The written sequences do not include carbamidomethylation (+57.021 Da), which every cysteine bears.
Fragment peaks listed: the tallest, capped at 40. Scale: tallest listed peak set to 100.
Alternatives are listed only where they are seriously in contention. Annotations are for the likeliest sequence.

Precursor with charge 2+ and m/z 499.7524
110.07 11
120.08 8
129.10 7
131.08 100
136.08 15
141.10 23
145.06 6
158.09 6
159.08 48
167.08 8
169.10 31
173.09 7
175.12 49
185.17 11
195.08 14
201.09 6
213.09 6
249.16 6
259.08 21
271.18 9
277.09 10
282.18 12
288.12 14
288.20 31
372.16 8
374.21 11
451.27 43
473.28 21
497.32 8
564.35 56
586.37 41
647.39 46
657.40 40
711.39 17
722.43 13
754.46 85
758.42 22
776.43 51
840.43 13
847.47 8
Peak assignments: [(175.12, "y1 +R"), (288.20, "y2 +L"), (451.27, "y3 +Y"), (564.35, "y4 +L"), (711.39, "y5 +M[Oxidation]"), (840.43, "y6 +E"), (159.08, "b2 +SA"), (288.12, "b3 +E"), (158.09, "y1-NH3"), (271.18, "y2-NH3"), (647.39, "y5-CH4SO"), (776.43, "y6-CH4SO"), (847.47, "y7-CH4SO"), (131.08, "a2"), (173.09, "int(AE-CO)"), (201.09, "int(AE)"), (259.08, "int(EM[Oxidation]-H2O)"), (277.09, "int(EM[Oxidation])"), (136.08, "imm Y")]
Match: SAEM[Oxidation]LYLR
Match confidence: 50%
Other candidates: SAEM[Oxidation]LYIR (prob. 50%)
I/L variants: identical fragment masses.
Neutral mass: 997.490 Da

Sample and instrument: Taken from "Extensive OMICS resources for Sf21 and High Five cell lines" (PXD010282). Organisms in this study: Spodoptera frugiperda and Trichoplusia ni. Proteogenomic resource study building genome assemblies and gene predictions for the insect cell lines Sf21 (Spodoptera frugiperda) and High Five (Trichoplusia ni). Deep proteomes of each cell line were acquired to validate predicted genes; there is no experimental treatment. enzyme=trypsin. Fragments with a clear isotope pattern were recalculated as singly charged ions.